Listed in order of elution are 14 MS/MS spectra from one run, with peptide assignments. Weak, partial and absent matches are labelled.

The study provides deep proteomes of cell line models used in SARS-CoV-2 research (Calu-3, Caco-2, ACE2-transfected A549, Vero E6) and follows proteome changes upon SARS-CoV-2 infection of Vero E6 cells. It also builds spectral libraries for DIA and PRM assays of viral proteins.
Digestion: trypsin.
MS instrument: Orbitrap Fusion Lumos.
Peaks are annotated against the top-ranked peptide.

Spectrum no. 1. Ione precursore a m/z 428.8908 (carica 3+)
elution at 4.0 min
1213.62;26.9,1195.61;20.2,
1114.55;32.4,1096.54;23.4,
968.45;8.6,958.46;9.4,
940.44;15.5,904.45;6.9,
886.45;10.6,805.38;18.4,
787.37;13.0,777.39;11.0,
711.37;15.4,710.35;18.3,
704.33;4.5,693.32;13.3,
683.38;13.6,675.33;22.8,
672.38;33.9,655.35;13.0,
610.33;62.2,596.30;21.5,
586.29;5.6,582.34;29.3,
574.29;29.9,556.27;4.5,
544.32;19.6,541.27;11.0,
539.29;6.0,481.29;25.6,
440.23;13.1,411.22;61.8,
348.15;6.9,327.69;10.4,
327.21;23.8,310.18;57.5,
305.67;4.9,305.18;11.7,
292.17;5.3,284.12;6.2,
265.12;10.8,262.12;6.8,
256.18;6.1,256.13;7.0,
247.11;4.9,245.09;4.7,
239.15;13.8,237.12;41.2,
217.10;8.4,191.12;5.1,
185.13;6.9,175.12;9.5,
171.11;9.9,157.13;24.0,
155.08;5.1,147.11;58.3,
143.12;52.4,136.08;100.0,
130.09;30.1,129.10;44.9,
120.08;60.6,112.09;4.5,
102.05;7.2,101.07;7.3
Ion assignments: 136.08: Y immonium, 610.33: b6, 411.22: y3, 147.11: y1, 310.18: y2, 143.12: a2, 129.10: y1-H2O, 237.12: internal-TY-CO, 1114.55: y9, 130.09: y1-NH3, 574.29: y4, 582.34: a6, 1213.62: y10, 481.29: b5, 327.21: b3, 1096.54: y9-H2O, 675.33: y5, 1195.61: y10-H2O, 940.44: y8-H2O, 711.37: b7, 683.38: a7, 440.23: internal-RPGE, 265.12: internal-TY, 171.11: b2, 958.46: y8, 102.05: E immonium, 284.12: internal-PGE, 256.18: internal-VR, 292.17: y2-H2O, 155.08: internal-PG, 305.67: b6^2, 247.11: internal-TY-H2O, 112.09: R-NH3 immonium, 556.27: y4-H2O
Possible peptides:
- AVRPGETYTYK 99%
Precursor mass error: -0.3 ppm
Bonds covered: 9 of 10

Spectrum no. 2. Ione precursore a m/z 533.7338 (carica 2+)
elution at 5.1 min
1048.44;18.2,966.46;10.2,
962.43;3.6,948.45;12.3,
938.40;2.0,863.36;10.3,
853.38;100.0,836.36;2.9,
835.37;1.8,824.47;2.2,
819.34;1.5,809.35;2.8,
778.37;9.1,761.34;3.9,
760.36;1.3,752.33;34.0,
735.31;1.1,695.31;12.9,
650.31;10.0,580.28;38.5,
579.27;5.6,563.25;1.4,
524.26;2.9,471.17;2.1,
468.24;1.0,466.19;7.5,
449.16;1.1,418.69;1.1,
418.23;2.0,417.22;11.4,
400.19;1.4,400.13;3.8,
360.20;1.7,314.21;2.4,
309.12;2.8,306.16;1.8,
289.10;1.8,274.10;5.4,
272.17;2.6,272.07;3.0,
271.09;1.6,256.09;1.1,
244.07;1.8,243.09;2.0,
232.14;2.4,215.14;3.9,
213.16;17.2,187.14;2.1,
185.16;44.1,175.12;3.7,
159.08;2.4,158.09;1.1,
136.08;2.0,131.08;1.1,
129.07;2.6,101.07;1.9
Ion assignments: 650.31: y5, 778.37: y6, 466.19: y3, 579.27: y4, 761.34: y6-NH3, 400.13: b3-NH3, 175.12: y1, 272.07: b2-NH3, 471.17: b4-NH3, 938.40: y7, 101.07: a1, 306.16: y2, 289.10: b2, 271.09: b2-H2O, 158.09: y1-NH3, 449.16: y3-NH3
Possible peptides:
- QC[Carbamidomethyl]QALC[Carbamidomethyl]MR 90%
Precursor mass error: +1.2 ppm
Bonds covered: 7 of 7
Likely also present: VLTGDYGQGR, 2+, precursor 533.27. Ions: 213.16: b2, 232.14: y2, 314.21: b3, 360.20: y3, 417.22: y4, 580.28: y5, 695.31: y6, 752.33: y7, 853.38: y8, 966.46: y9

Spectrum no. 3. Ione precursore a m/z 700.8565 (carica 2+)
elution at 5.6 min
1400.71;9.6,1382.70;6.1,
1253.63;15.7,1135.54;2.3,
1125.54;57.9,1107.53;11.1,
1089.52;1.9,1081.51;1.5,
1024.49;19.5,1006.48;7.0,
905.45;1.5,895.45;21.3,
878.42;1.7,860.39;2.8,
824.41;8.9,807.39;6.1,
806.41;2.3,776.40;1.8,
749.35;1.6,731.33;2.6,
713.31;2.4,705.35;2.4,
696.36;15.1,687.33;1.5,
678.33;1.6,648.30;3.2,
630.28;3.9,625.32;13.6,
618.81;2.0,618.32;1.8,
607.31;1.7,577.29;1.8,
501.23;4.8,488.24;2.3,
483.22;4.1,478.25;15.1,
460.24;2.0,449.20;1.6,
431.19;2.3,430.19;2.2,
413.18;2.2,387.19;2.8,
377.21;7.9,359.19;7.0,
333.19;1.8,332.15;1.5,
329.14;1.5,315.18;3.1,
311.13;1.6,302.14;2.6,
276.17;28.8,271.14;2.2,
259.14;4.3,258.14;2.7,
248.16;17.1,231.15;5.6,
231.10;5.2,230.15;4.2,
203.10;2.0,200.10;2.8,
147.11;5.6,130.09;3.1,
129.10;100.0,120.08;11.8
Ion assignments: 129.10: y1-H2O, 1125.54: y10, 276.17: b2, 895.45: y8, 248.16: y2, 1253.63: y11, 696.36: y6, 478.25: y4, 625.32: y5, 120.08: F immonium, 1107.53: y10-H2O, 1400.71: precursor, 824.41: y7, 377.21: b3, 359.19: y3-H2O, 807.39: y7-NH3, 147.11: y1, 231.10: internal-TE, 259.14: b2-NH3, 230.15: y2-H2O, 130.09: y1-NH3, 200.10: internal-AQ, 302.14: internal-TEA, 488.24: b4-H2O, 806.41: y7-H2O, 1135.54: b10-H2O, 271.14: internal-AQA, 203.10: internal-TE-CO, 618.81: y11-NH3^2, 460.24: y4-H2O, 776.40: b7, 577.29: b5, 618.32: y11-H2O^2, 878.42: y8-NH3, 607.31: y5-H2O, 311.13: internal-EAQ-H2O, 449.20: internal-AFTE, 905.45: b8-H2O, 332.15: internal-TET, 329.14: internal-EAQ
Possible peptides:
- FKTEAQAFTETK 99%
Precursor mass error: +0.1 ppm
Bonds covered: 10 of 11

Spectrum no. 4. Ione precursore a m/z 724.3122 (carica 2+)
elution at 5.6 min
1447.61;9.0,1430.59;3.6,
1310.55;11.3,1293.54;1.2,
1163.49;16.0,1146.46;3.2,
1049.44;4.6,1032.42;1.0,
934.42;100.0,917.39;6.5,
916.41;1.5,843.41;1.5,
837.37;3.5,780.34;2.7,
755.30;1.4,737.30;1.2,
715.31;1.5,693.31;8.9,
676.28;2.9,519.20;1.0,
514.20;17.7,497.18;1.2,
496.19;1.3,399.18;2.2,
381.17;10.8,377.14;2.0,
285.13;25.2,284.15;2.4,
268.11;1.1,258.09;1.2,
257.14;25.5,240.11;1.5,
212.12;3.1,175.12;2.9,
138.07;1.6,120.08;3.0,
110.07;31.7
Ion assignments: 934.42: y8, 110.07: H immonium, 257.14: a2, 285.13: b2, 514.20: b4, 1163.49: y10, 1310.55: y11, 381.17: b3-H2O, 1447.61: precursor, 693.31: y5, 917.39: y8-NH3, 1049.44: y9, 837.37: y7, 1146.46: y10-NH3, 120.08: F immonium, 676.28: y5-NH3, 175.12: y1, 780.34: y6, 399.18: b3, 377.14: internal-FND, 916.41: y8-H2O, 715.31: precursor-H2O^2, 755.30: b7, 496.19: b4-H2O, 737.30: b7-H2O, 497.18: b4-NH3, 1293.54: y11-NH3, 258.09: internal-PC[Carbamidomethyl], 519.20: internal-PC[Carbamidomethyl]FN, 1032.42: y9-NH3
Possible peptides:
- HFNDPGSPC[Carbamidomethyl]FNR 99%
Precursor mass error: -0.0 ppm
Bonds covered: 8 of 11

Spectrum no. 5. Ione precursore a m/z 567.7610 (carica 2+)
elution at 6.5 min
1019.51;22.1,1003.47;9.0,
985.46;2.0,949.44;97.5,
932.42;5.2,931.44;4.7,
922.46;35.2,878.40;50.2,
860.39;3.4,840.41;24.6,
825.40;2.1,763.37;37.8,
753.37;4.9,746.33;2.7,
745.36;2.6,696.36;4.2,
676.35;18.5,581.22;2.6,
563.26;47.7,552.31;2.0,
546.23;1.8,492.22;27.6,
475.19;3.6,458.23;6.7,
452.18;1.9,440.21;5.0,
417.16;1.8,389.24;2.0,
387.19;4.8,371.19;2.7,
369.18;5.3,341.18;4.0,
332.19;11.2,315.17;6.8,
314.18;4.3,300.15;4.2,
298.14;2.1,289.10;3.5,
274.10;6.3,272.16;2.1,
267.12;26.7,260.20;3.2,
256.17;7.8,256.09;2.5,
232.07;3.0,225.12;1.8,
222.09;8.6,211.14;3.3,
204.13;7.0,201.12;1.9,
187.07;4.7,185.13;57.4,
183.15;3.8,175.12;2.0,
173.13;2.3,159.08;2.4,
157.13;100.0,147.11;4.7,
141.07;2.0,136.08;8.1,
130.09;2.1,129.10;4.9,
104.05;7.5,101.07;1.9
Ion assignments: 267.12: a2, 840.41: y7, 1003.47: y8, 136.08: Y immonium, 104.05: M immonium, 129.10: y1-H2O, 753.37: y6, 147.11: y1, 260.20: y2, 130.09: y1-NH3, 389.24: y3, 985.46: y8-H2O, 552.31: y4
Possible peptides:
- MYSSNYELK 90%
Precursor mass error: +1.0 ppm
Bonds covered: 7 of 8

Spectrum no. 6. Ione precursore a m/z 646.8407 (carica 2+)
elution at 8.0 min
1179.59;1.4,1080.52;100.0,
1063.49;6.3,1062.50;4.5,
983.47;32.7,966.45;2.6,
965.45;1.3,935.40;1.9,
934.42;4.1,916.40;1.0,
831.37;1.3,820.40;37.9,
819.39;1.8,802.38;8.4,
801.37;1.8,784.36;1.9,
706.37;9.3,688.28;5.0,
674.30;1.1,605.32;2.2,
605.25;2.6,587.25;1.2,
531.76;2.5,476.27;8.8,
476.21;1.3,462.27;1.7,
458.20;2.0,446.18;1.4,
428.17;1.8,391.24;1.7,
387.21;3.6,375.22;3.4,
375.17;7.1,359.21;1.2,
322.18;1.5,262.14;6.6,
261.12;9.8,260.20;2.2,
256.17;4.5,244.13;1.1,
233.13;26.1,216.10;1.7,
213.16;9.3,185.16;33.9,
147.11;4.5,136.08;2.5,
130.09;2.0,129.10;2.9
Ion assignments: 1080.52: y9, 820.40: y7, 185.16: a2, 983.47: y8, 233.13: internal-PY-CO, 261.12: internal-PY, 213.16: b2, 476.27: y4, 375.17: internal-PYN, 262.14: y2, 1063.49: y9-NH3, 147.11: y1, 375.22: y3, 129.10: y1-H2O, 966.45: y8-NH3, 136.08: Y immonium, 531.76: y9-H2O^2, 605.32: y5, 130.09: y1-NH3, 216.10: internal-NT, 446.18: internal-NTET, 1179.59: y10, 965.45: y8-H2O, 244.13: y2-H2O
Possible peptides:
- IVPYNTETLDK 99%
Precursor mass error: +0.7 ppm
Bonds covered: 9 of 10

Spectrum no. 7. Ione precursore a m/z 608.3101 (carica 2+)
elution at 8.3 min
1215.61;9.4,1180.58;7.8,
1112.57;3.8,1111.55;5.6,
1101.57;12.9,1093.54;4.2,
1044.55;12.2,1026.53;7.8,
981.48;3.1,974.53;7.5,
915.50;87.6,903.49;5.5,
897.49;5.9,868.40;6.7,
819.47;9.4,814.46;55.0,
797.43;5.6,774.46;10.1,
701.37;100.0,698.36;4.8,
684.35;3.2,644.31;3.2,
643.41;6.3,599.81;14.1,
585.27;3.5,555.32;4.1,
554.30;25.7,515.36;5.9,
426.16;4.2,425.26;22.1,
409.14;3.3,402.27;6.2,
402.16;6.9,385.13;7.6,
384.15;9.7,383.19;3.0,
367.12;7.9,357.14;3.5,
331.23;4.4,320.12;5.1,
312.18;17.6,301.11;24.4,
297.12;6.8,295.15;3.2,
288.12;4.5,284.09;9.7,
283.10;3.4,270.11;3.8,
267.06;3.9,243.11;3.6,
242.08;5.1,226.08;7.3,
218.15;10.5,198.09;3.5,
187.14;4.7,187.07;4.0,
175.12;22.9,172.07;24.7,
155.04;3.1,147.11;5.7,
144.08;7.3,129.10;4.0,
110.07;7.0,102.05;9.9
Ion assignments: 701.37: y5, 915.50: y7, 814.46: y6, 554.30: y4, 172.07: b2, 301.11: b3, 175.12: y1, 425.26: y3, 312.18: y2, 1101.57: y9, 1044.55: y8, 102.05: E immonium, 284.09: b3-NH3, 384.15: b4-H2O, 1215.61: precursor, 1026.53: y8-H2O, 385.13: b4-NH3, 144.08: a2, 110.07: H immonium, 402.16: b4, 897.49: y7-H2O, 797.43: y6-NH3, 288.12: internal-GET, 187.07: internal-GE, 270.11: internal-GET-H2O, 283.10: b3-H2O, 295.15: y2-NH3, 684.35: y5-NH3, 644.31: b6-H2O, 155.04: b2-NH3
Possible peptides:
- NGETLFELHR 99%
Precursor mass error: +1.0 ppm
Bonds covered: 9 of 9

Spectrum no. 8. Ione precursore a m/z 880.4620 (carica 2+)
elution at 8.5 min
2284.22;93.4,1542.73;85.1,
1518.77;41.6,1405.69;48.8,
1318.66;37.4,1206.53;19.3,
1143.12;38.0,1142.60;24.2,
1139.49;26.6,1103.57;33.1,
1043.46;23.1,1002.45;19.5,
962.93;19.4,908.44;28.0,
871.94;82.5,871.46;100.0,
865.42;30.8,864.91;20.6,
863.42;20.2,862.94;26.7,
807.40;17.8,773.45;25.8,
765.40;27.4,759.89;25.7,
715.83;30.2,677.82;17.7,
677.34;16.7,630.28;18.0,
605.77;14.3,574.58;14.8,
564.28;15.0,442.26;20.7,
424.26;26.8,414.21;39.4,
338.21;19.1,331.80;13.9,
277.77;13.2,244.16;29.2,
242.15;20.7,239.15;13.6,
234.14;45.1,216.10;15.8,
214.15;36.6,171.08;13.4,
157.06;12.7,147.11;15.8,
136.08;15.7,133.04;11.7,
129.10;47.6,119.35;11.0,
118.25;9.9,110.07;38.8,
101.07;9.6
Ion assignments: 871.46: precursor-H2O^2, 871.94: precursor-NH3^2, 1405.69: y12, 129.10: y1-H2O, 1518.77: y13, 1318.66: y11, 214.15: a2, 1103.57: y9, 424.26: b4-H2O, 773.45: y6, 759.89: y13^2, 242.15: b2, 442.26: b4, 338.21: b3-NH3, 807.40: b14^2, 147.11: y1, 101.07: a1
Possible peptides:
- QLLSSQNTDLDELRK 90%
Precursor mass error: -1.0 ppm
Bonds covered: 6 of 14

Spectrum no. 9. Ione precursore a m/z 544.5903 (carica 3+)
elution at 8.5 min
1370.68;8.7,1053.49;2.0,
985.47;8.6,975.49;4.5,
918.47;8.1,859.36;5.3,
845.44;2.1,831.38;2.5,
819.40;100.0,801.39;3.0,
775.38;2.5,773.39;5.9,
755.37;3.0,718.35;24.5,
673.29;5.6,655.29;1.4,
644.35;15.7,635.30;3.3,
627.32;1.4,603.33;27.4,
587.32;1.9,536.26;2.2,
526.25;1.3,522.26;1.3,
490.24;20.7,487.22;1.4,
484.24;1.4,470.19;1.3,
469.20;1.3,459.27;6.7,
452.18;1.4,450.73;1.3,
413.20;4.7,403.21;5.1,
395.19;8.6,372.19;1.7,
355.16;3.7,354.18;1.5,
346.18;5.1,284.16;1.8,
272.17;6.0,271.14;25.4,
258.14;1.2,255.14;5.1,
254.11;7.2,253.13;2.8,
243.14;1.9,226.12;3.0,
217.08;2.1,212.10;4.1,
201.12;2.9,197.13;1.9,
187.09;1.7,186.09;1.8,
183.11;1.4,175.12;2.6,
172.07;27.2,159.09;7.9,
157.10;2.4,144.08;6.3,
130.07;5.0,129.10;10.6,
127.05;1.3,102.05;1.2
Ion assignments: 644.35: y6, 159.09: W immonium, 459.27: y4, 773.39: y7, 673.29: b6, 859.36: b7, 346.18: y3, 355.16: b3-H2O, 755.37: y7-H2O, 175.12: y1, 831.38: a7, 587.32: y5, 187.09: b3^2, 487.22: b5, 655.29: b6-H2O, 627.32: y6-NH3, 469.20: b5-H2O, 470.19: b5-NH3, 102.05: E immonium, 258.14: b2
Possible peptides:
- KEDGGWWEGQINGR 99%
Precursor mass error: +0.2 ppm
Bonds covered: 10 of 13

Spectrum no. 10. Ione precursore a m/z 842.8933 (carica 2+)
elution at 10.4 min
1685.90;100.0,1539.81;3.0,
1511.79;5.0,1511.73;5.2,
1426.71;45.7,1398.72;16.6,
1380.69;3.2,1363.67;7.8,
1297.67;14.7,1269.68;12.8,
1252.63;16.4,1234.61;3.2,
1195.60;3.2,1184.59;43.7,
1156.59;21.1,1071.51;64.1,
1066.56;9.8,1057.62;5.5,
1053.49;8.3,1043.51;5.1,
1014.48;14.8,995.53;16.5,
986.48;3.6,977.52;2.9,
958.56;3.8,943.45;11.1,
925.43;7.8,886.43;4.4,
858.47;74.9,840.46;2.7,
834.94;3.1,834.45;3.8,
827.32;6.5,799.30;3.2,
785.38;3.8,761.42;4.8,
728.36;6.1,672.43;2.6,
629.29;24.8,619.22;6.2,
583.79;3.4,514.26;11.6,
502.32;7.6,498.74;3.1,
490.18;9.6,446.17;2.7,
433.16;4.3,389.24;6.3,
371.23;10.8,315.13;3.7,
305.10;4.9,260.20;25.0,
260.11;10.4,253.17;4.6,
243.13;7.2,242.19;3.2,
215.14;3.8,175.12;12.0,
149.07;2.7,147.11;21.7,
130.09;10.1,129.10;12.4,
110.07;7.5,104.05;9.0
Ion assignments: 858.47: y8, 995.53: y9, 1252.63: y12, 175.12: y1, 1066.56: y10, 490.18: b4, 104.05: M immonium, 1363.67: y13-NH3, 110.07: H immonium, 827.32: b7, 619.22: b5, 1511.73: y14, 305.10: b2, 761.42: y7, 433.16: b3, 315.13: internal-QGE, 1195.60: y11, 1380.69: y13, 1234.61: y12-H2O, 977.52: y9-H2O, 446.17: internal-MQGE, 840.46: y8-H2O
Possible peptides:
- [Acetyl]-MMQGEAHPSASLIDR 99%
Precursor mass error: +0.7 ppm
Bonds covered: 9 of 14

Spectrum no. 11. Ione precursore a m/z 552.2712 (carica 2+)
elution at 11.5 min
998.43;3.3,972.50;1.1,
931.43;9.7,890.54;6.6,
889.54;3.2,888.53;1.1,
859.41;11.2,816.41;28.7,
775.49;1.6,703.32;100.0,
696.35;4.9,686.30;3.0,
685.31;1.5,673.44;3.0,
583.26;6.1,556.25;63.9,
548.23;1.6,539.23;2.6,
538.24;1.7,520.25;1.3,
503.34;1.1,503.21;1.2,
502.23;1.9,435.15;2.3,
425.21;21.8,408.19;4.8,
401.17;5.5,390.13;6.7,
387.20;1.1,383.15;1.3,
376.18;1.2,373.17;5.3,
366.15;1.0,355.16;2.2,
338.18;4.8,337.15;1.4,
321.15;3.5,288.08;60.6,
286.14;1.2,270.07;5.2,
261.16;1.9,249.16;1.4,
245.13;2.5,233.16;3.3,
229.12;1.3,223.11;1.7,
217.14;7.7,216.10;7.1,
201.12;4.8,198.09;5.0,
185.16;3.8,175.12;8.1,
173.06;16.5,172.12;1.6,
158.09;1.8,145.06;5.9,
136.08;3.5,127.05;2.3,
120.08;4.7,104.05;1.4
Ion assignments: 859.41: y6, 175.12: y1, 217.14: a2, 583.26: y4, 696.35: y5, 408.19: b3, 120.08: F immonium, 136.08: Y immonium, 245.13: b2, 158.09: y1-NH3, 104.05: M immonium, 972.50: y7
Possible peptides:
- MLYITC[Carbamidomethyl]FR 90%
Precursor mass error: -2.3 ppm
Bonds covered: 5 of 7

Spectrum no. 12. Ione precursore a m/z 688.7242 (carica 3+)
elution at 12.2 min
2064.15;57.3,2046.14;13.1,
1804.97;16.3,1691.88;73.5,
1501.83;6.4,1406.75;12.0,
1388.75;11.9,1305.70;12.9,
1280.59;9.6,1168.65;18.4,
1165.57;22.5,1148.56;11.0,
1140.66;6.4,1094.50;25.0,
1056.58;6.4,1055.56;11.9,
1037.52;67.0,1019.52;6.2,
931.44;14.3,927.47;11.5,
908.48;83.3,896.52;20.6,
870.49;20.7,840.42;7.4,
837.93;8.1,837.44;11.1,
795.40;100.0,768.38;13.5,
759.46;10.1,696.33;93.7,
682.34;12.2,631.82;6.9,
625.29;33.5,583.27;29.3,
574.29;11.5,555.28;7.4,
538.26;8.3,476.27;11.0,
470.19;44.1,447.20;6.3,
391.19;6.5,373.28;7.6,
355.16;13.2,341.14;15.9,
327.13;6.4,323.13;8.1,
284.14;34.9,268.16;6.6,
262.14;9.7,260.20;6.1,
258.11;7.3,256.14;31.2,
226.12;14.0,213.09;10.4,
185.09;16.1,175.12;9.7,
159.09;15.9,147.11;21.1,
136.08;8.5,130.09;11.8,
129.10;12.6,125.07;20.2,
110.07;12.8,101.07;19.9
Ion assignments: 1691.88: b16, 2064.15: precursor, 147.11: y1, 870.49: b8, 896.52: y8, 101.07: Q immonium, 1168.65: b11, 1804.97: b17, 1305.70: b12, 110.07: H immonium, 129.10: y1-H2O, 1406.75: b13, 1055.56: b10, 1388.75: b13-H2O, 130.09: y1-NH3, 837.44: b16-H2O^2, 759.46: y7, 837.93: b16-NH3^2, 373.28: y3, 258.11: internal-AAD, 268.16: internal-PVA, 1501.83: b14-H2O, 260.20: y2
Possible peptides:
- LFRPVAADGQLHTLGDLLK 90%
Precursor mass error: -1.0 ppm
Bonds covered: 8 of 18

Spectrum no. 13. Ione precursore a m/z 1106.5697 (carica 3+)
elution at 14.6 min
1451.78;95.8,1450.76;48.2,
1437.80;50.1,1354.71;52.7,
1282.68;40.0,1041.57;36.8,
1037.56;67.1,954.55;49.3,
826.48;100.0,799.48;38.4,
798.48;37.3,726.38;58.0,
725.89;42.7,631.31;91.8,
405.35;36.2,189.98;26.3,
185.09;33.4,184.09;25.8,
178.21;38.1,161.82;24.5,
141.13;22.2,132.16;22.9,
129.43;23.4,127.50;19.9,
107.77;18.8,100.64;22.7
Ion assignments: 826.48: b8, 631.31: y7, 1037.56: b10, 726.38: y8-H2O, 954.55: y10, 1450.76: y15, 725.89: y15^2, 799.48: a8 M+1, 798.48: a8, 1041.57: y11, 185.09: internal-PS
Possible peptides:
- RATSLPSIPNPFPELC[Carbamidomethyl]SPPSQSPILGGPSSAR 60%

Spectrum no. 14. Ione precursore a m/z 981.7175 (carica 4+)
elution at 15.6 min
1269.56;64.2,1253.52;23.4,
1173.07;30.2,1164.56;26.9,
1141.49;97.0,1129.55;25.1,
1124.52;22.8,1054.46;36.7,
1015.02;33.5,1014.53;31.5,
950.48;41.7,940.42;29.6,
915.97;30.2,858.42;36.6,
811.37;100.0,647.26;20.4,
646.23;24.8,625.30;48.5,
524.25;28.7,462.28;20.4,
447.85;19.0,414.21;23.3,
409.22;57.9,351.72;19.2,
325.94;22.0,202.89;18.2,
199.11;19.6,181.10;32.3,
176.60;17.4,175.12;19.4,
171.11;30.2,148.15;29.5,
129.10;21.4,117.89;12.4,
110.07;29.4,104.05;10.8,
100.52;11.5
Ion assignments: 811.37: y6, 1141.49: y9, 1269.56: y10, 409.22: y3, 625.30: y5, 950.48: b17^2, 1054.46: y8, 858.42: b15^2, 181.10: internal-PT-H2O, 1014.53: b18^2, 171.11: internal-PT-CO, 940.42: y7, 110.07: H immonium, 524.25: y4, 1164.56: y20-H2O^2, 199.11: internal-PT, 175.12: y1, 104.05: M immonium
Possible peptides:
- KPPLFNMNAMSALYHIAQNDSPTLQSNEWTDSFR 90%
Precursor mass error: +0.1 ppm
Bonds covered: 12 of 33